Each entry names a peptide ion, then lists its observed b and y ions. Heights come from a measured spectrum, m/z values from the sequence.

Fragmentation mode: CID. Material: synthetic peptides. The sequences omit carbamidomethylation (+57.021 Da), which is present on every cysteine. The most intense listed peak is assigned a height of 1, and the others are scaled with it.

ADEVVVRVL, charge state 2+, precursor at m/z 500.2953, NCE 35
- [486.34,1.000] y4
- [585.41,0.999] y5
- [769.42,0.672] b7
- [387.27,0.644] y3
- [415.18,0.616] b4
- [434.75,0.493] b8++
- [868.49,0.426] b8
- [514.25,0.380] b5
- [613.32,0.362] b6
- [231.17,0.329] y2
- [684.48,0.248] y6
- [385.21,0.240] b7++
- [316.11,0.194] b3
- [407.26,0.115] y7++
- [187.07,0.097] b2
- [813.52,0.063] y7
- [464.78,0.011] y8++
- [342.74,0.004] y6++
- [293.21,0.003] y5++
- [928.55,0.003] y8

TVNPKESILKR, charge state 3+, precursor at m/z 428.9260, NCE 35
- [542.83,1.000] y9++
- [485.81,0.293] y8++
- [308.71,0.088] y5++
- [201.12,0.069] b2
- [416.30,0.064] y3
- [437.28,0.059] y7++
- [592.36,0.039] y10++
- [745.46,0.024] y6
- [669.36,0.024] b6
- [175.12,0.021] y1
- [303.21,0.019] y2
- [616.41,0.015] y5
- [315.17,0.015] b3
- [529.38,0.009] y4
- [412.22,0.009] b4
- [208.65,0.008] y3++
- [756.39,0.007] b7
- [373.23,0.006] y6++
- [869.47,0.004] b8
- [265.19,0.004] y4++
- [873.55,0.003] y7
- [540.31,0.003] b5
- [335.18,0.001] b6++
- [435.24,0.001] b8++
- [491.78,0.001] b9++
- [982.56,0.001] b9
- [270.66,0.001] b5++
- [970.60,0.001] y8
- [152.11,0.001] y2++
- [1110.65,0.001] b10

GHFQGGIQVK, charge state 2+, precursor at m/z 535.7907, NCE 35
- [527.24,1.000] b5
- [876.49,0.302] y8
- [195.09,0.119] b2
- [729.43,0.117] y7
- [601.37,0.098] y6
- [342.16,0.073] b3
- [924.47,0.062] b9
- [470.21,0.049] b4
- [825.40,0.040] b8
- [507.28,0.034] y9++
- [697.34,0.034] b7
- [487.32,0.019] y4
- [544.35,0.018] y5
- [374.24,0.017] y3
- [462.74,0.016] b9++
- [438.75,0.015] y8++
- [246.18,0.014] y2
- [584.26,0.012] b6
- [413.20,0.007] b8++
- [349.17,0.004] b7++
- [272.68,0.003] y5++
- [365.22,0.002] y7++
- [301.19,0.001] y6++
- [264.12,0.001] b5++

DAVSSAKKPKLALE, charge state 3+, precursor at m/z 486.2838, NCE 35
- [586.36,1.000] y11++
- [655.40,0.828] b13++
- [187.07,0.230] b2
- [670.41,0.158] y6
- [563.33,0.153] b11++
- [671.41,0.113] y13++
- [286.14,0.093] b3
- [335.71,0.089] y6++
- [148.06,0.089] y1
- [598.85,0.067] b12++
- [787.43,0.033] b8
- [261.14,0.031] y2
- [399.76,0.027] y7++
- [499.32,0.024] y9++
- [373.17,0.023] b4
- [463.81,0.016] y8++
- [287.18,0.015] y5++
- [798.51,0.015] y7
- [531.24,0.013] b6
- [460.20,0.013] b5
- [394.22,0.011] b8++
- [506.79,0.011] b10++
- [445.27,0.010] y4
- [573.36,0.008] y5
- [659.34,0.008] b7
- [332.18,0.003] y3
- [330.17,0.002] b7++
- [926.60,0.002] y8
- [1084.67,0.001] y10
- [997.64,0.001] y9
- [1012.58,0.001] b10
- [1125.66,0.001] b11
- [884.48,0.001] b9
- [1171.70,0.001] y11

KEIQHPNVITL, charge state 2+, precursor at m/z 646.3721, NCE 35
- [530.30,1.000] b9++
- [580.82,0.715] b10++
- [473.76,0.492] b8++
- [636.35,0.388] b5
- [1059.59,0.251] b9
- [946.51,0.180] b8
- [424.22,0.147] b7++
- [656.40,0.136] y6
- [793.46,0.096] y7
- [233.15,0.084] y2
- [499.29,0.045] b4
- [1163.64,0.043] y10
- [847.44,0.032] b7
- [371.23,0.029] b3
- [346.23,0.028] y3
- [1034.60,0.025] y9
- [258.14,0.017] b2
- [921.52,0.016] y8
- [733.40,0.011] b6
- [445.30,0.007] y4
- [517.80,0.005] y9++
- [1160.64,0.005] b10
- [397.23,0.004] y7++
- [461.26,0.003] y8++
- [367.20,0.001] b6++
- [318.68,0.001] b5++

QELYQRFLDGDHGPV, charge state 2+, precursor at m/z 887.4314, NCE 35
- [1193.59,1.000] b9
- [780.37,0.836] b13++
- [581.27,0.800] y6
- [751.85,0.464] b12++
- [1365.64,0.289] b11
- [823.40,0.234] y14++
- [409.22,0.223] y4
- [696.29,0.210] y7
- [758.88,0.204] y13++
- [1078.57,0.176] b8
- [828.89,0.127] b14++
- [818.42,0.095] b6
- [1502.70,0.091] b12
- [809.38,0.091] y8
- [702.34,0.087] y12++
- [956.45,0.080] y9
- [683.33,0.078] b11++
- [1112.55,0.074] y10
- [1250.62,0.063] b10
- [272.16,0.057] y3
- [965.48,0.052] b7
- [1403.67,0.043] y12
- [1240.61,0.043] y11
- [620.81,0.039] y11++
- [1559.72,0.036] b13
- [534.26,0.035] b4
- [662.31,0.026] b5
- [483.25,0.025] b7++
- [371.19,0.025] b3
- [524.25,0.022] y5
- [597.30,0.020] b9++
- [1516.75,0.018] y13
- [405.19,0.018] y8++
- [258.11,0.007] b2

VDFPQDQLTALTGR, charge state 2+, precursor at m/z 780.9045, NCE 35
- [600.32,1.000] y11++
- [673.86,0.645] y12++
- [618.36,0.159] y6
- [517.31,0.130] y5
- [1199.64,0.123] y11
- [446.27,0.108] y4
- [333.19,0.106] y3
- [1228.62,0.099] b11
- [731.37,0.097] y13++
- [731.44,0.097] y7
- [943.45,0.069] b8
- [859.50,0.066] y8
- [974.53,0.064] y9
- [1115.54,0.050] b10
- [702.31,0.046] b6
- [1044.50,0.041] b9
- [1329.67,0.032] b12
- [1386.69,0.028] b13
- [830.37,0.023] b7
- [1102.59,0.023] y10
- [232.14,0.022] y2
- [362.17,0.022] b3
- [1346.71,0.019] y12
- [587.28,0.016] b5
- [551.80,0.014] y10++
- [459.22,0.006] b4
- [430.25,0.003] y8++
- [366.22,0.001] y7++

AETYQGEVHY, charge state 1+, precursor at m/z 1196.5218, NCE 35
- [1015.45,1.000] b9
- [996.44,0.299] y8
- [604.27,0.146] y5
- [878.39,0.145] b8
- [895.39,0.107] y7
- [732.33,0.075] y6
- [779.32,0.073] b7
- [418.21,0.048] y3
- [593.26,0.019] b5
- [1125.48,0.016] y9
- [547.25,0.014] y4
- [465.20,0.014] b4
- [650.28,0.010] b6